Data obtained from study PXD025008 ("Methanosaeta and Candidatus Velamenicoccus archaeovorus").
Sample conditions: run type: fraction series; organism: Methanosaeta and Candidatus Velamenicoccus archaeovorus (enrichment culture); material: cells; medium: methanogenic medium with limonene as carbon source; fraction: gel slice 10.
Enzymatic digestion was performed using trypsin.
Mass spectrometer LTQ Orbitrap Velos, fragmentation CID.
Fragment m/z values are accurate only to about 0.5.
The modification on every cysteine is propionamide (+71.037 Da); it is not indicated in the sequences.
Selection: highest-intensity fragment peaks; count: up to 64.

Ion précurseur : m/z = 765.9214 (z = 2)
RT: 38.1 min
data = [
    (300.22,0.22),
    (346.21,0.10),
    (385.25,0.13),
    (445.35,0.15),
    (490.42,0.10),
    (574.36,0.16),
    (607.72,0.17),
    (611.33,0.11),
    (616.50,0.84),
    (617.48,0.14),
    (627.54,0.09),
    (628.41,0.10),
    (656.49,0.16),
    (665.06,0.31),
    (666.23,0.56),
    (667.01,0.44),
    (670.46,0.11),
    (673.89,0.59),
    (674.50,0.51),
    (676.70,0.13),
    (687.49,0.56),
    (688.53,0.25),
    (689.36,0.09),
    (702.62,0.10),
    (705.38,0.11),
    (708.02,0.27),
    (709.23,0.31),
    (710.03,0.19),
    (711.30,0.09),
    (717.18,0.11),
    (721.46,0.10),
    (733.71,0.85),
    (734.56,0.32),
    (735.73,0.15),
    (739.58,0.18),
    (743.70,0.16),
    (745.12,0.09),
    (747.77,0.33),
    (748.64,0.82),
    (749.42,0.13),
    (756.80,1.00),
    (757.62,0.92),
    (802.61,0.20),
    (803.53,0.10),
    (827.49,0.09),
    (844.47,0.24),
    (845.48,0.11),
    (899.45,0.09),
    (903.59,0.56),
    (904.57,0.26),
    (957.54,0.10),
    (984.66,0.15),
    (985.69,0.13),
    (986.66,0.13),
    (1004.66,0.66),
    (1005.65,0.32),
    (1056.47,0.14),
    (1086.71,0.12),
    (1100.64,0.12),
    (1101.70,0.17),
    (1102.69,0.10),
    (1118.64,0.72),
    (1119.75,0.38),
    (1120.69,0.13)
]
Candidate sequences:
- LADLNTTDLEVAKK 99%
Elemental formula: C66H115N17O24
Share of listed intensity explained: 48%
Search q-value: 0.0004
Neutral mass: 1529.828 Da
Stretches of unproven order: L1-A2, A12-K14
Labelled peaks:
y3 346.21
y4 445.35
y5 574.36
y6 687.49
y7 802.61
y8 903.59
y9 1004.66
y10 1118.64
y11(2+) 616.50
y12(2+) 673.89
b3 300.22
b6 628.41
b8 844.47
b9 957.54
b10 1086.71
y6-NH3 670.46
y10-H2O 1100.64
b6-NH3 611.33
b8-NH3 827.49
a4 385.25
prec-H2O(2+) 756.80
y6 13C 688.53
y7 13C 803.53
b8 13C 845.48
y8 13C 904.57
y9 13C 1005.65
y10 13C 1119.75